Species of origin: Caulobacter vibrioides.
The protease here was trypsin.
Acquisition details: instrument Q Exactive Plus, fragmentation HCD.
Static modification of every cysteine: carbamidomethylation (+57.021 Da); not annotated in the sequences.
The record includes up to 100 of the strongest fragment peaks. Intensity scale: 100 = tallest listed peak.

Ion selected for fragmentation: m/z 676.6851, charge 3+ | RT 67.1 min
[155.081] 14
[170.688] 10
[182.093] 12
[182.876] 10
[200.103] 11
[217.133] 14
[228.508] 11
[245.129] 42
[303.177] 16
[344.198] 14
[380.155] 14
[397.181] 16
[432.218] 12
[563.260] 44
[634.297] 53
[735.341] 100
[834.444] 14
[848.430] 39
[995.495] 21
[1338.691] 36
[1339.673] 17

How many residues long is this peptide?
19 residues long.

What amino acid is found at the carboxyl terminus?
R, arginine.

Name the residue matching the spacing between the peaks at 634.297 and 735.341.
It works out to 101.044, which fits threonine (T) (residue mass 101.048).

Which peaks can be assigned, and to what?
303.177 [y3], 432.218 [y4], 563.260 [y5], 634.297 [y6], 735.341 [y7], 848.430 [y8], 995.495 [y9], 1338.691 [y12], 200.103 [b2], 182.093 [b2-H2O], 397.181 [b5-H2O], 217.133 [PF-CO internal], 245.129 [PF internal], 344.198 [PFV internal]

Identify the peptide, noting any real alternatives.
QAGSAFKPFVFLTAMEAGR, probability 99%

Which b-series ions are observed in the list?
b2.